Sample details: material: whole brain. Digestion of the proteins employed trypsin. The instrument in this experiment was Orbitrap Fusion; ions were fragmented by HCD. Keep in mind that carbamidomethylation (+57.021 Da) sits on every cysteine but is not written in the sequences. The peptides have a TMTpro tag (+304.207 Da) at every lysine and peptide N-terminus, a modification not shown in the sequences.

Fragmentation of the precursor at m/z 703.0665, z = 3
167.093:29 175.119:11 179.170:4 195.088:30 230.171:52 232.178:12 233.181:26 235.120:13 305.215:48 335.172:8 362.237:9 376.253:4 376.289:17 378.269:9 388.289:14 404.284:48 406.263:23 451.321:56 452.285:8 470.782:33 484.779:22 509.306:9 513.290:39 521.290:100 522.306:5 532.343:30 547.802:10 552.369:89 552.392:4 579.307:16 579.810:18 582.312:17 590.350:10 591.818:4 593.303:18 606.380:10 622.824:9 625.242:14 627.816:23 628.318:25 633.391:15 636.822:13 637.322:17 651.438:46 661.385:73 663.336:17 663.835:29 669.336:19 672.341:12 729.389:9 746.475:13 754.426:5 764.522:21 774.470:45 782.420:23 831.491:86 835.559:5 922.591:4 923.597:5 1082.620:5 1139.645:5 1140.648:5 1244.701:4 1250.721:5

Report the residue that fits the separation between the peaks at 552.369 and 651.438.
A gap of 99.069 fits valine (V), residue mass 99.068.

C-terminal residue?
Lysine, K.

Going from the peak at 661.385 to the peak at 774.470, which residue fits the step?
The residue matching the gap of 113.085 is leucine or isoleucine (L/I), residue mass 113.084.

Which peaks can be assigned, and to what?
y1 +K (451.321) | y2 +T (552.369) | y3 +V (651.438) | y4 +L (764.522) | y5 +A (835.559) | y6 +S (922.591) | y7 +C (1082.620) | y8 +G (1139.645) | b1 +V (404.284) | b2 +Q (532.343) | b3 +E (661.385) | b4 +L (774.470) | b5 +G (831.491) | b6²⁺ +H (484.779) | b7²⁺ +G (513.290) | b8²⁺ +C (593.303) | b9²⁺ +S (636.822) | b10²⁺ +A (672.341) | b9-H2O²⁺ (627.816) | b10-H2O²⁺ (663.336) | a1 (376.289) | a3 (633.391) | a4 (746.475) | GH-CO internal (167.093) | GH internal (195.088) | whole tag (305.215) | b9-H2O²⁺ iso1 (628.318) | b9²⁺ iso1 (637.322) | y6 iso1 (923.597) | y8 iso1 (1140.648)

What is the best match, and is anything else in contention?
VQELGHGCSALVTK - 99%